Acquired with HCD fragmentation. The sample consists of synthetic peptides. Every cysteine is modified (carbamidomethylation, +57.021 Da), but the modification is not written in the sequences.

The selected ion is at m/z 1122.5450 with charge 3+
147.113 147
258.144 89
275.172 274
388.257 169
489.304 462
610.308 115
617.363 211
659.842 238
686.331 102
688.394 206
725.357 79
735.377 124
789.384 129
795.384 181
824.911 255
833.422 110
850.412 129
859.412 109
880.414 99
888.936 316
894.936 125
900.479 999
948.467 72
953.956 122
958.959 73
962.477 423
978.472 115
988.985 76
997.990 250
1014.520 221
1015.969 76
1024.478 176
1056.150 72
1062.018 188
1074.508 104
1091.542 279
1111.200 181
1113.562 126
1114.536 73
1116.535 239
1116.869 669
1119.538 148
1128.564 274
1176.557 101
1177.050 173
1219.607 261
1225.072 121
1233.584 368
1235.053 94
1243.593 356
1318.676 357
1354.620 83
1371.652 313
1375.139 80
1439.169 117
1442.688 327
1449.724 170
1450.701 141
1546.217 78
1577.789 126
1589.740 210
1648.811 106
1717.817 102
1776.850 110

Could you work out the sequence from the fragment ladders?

For precursor m/z 1122.5450 and charge 3+: neutral mass 3364.613 Da.

y ladder (C-terminus first), start = water + proton (19.018):
y1 147.113: +128.095 = K
y2 275.172: +128.059 = Q
y3 388.257: +113.085 = L/I
y4 489.304: +101.047 = T
y5 617.363: +128.059 = Q
y6 688.394: +71.031 = A
y8 900.479: +212.085 = a gap (could be D + P, in either order)
y9 1014.520: +114.041 = N
y10 1128.564: +114.044 = N
y11 1243.593: +115.029 = D
y12 1371.652: +128.059 = Q
y13 1442.688: +71.036 = A
y14 1589.740: +147.052 = F
y15 1717.817: +128.077 = Q
From: last y ion; to: whole peptide (MH+); difference: 1647.80 = a stretch of undetermined residues

b-ion ladder, read starting at the N-terminus, from a single proton (1.007):
b ion 735.377: +734.370 = a stretch of undetermined residues
b ion 850.412: +115.035 = D
b ion 978.472: +128.060 = Q
b ion 1091.542: +113.070 = L/I
b ion 1219.607: +128.065 = Q
b ion 1318.676: +99.069 = V
b ion 1449.724: +131.048 = M
b ion 1577.789: +128.065 = Q
b ion 1648.811: +71.022 = A
b ion 1776.850: +128.039 = Q

That gives <734.370>DQLQVMQAQFAQDNN<212.085>AQTLQK; these steps do not settle the rest. Mass does not tell L from I, so L stands for either.

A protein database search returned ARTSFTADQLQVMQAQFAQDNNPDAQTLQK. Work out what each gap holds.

734.370 = ARTSFTA (calculated 734.371)
212.085 = PD (calculated 212.080)
Its calculated mass is 3364.611 Da, and the precursor gives 3364.613.

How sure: very strong
Assignments: {"900.479": "y8", "1116.869": "precursor-NH3 3+", "489.304": "y4", "962.477": "b17 2+", "1233.584": "b22 2+", "1318.676": "b12", "1243.593": "y11", "1442.688": "y13", "888.936": "b16 2+", "1371.652": "y12", "1091.542": "b10", "275.172": "y2", "1128.564": "y10", "1219.607": "b11", "824.911": "b15 2+", "997.990": "b18 2+", "1116.535": "precursor-H2O 3+", "659.842": "b12 2+", "1014.520": "y9", "617.363": "y5", "1589.740": "y14", "688.394": "y6", "1062.018": "b19 2+", "795.384": "y14 2+", "1024.478": "y18 2+", "1177.050": "b21 2+ isotope", "1449.724": "b13", "388.257": "y3", "1119.538": "b20 2+", "147.113": "y1", "789.384": "b14 2+", "850.412": "b8", "1577.789": "b14", "894.936": "y16 2+", "735.377": "b7", "953.956": "b17-NH3 2+", "1225.072": "b22-NH3 2+", "1439.169": "b26 2+", "978.472": "b9", "610.308": "b11 2+", "1776.850": "b16", "859.412": "y15 2+", "1648.811": "b15", "1074.508": "b10-NH3", "1717.817": "y15", "686.331": "y12 2+", "1176.557": "b21 2+", "880.414": "b16-NH3 2+", "258.144": "y2-NH3", "1354.620": "y12-NH3", "1375.139": "b25 2+", "725.357": "b13 2+", "1546.217": "b28 2+", "988.985": "b18-H2O 2+", "1015.969": "y18-NH3 2+", "958.959": "y17 2+"}